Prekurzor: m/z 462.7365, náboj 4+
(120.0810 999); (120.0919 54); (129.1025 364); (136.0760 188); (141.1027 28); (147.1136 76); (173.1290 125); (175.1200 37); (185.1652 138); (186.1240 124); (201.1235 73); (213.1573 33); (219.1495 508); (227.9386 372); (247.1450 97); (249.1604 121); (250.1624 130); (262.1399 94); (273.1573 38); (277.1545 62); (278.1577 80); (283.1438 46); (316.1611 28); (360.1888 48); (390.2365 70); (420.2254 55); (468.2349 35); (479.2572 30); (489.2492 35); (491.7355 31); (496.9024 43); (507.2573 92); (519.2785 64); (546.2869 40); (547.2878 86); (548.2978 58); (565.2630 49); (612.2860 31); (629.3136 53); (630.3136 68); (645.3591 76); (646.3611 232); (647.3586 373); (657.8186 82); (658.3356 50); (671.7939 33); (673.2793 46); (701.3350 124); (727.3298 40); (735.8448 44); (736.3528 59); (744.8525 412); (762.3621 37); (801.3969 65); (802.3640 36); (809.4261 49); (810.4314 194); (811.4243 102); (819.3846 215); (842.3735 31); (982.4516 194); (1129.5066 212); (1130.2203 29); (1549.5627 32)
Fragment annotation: 147.11: y1, 262.14: y2, 390.24: y3, 519.28: y4, 762.36: y6, 819.38: y7, 982.45: y8, 491.74: y8(2+), 1129.51: y9, 565.26: y9(2+), 629.31: y10(2+), 657.82: y11(2+), 701.34: y12(2+), 744.85: y13(2+), 496.90: y13(3+), 801.40: y14(2+), 247.15: b2, 129.10: y1-18, 630.31: y5-17, 802.36: y7-17, 735.84: y13-18(2+), 219.15: a2, 173.13: internal LS-28, 186.12: internal GK, 201.12: internal LS, 273.16: internal SGK, 360.19: internal SSGK, 420.23: internal SGKF, 120.08: immonium F, 136.08: immonium Y, 736.35: y13-18(2+) 13C
Candidate: FVLSSGKFYGDQEKDK
Match confidence: firm
Molecular formula: C84H126N20O27 | Bonds covered: 13 of 15 | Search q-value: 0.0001 | Neutral mass: 1846.917 Da | Residues whose order the peaks leave open: F1-V2, D11-Q12

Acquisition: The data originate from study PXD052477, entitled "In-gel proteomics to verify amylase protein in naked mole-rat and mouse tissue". Species in the dataset: Mus musculus and Heterocephalus glaber. Recorded for this sample: extract: in-gel tryptic digest. Protease used: trypsin. Instrument = Orbitrap Exploris 480; fragmentation = HCD.